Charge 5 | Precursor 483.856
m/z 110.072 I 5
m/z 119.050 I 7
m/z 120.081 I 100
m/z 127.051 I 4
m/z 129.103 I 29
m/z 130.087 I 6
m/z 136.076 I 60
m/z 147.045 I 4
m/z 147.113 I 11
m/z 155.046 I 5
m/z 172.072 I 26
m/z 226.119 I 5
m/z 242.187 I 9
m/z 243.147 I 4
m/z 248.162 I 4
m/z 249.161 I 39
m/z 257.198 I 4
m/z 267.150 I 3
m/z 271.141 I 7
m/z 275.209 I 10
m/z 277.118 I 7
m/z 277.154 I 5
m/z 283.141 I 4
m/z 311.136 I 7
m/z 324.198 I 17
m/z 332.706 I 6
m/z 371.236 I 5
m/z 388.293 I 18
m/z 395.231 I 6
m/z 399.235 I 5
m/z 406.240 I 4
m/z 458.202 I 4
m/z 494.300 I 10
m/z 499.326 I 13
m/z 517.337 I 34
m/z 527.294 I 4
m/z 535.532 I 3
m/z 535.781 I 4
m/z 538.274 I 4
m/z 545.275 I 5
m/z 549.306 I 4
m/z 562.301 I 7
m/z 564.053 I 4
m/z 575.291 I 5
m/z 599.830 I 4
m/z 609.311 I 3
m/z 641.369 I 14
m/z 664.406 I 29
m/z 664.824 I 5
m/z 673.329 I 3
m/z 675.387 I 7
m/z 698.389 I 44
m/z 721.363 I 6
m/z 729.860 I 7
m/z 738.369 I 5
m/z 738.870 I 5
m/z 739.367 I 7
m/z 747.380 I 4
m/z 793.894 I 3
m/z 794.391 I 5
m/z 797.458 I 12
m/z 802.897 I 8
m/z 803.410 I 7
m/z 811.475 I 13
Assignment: YIRELQYNHTGTQFFEIKK
Probability correct: 0.99
Modifications: none | Explained intensity: 67% | Source protein: Tubulinyl-Tyr carboxypeptidase 1 (VASH1, Q7L8A9) | Organism: Homo sapiens | Neutral mass: 2414.244 Da
Marked peaks:
110.07: imm. H
120.08: imm. F
129.10: y1-H2O
130.09: y1-NH3
136.08: imm. Y
147.11: y1
242.19: internal IK
249.16: a2
257.20: y2-H2O
275.21: y2
277.12: internal FE
277.15: b2
332.71: y5++
388.29: y3
399.24: internal IRE
406.24: y6++
499.33: y4-H2O
517.34: y4
527.29: internal RELQ
538.27: y13+++
545.28: b4-NH3
549.31: y9++
562.30: b4
599.83: y10++
609.31: b9++
664.41: y5
675.39: b5
729.86: b12-H2O++
738.87: b12++
739.37: b12++ isotope
793.89: b13-H2O++
794.39: b13-NH3++
802.90: b13++
811.48: y6

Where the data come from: The sample derives from Homo sapiens. Digestion was done with trypsin. Note that fragmentation was by HCD.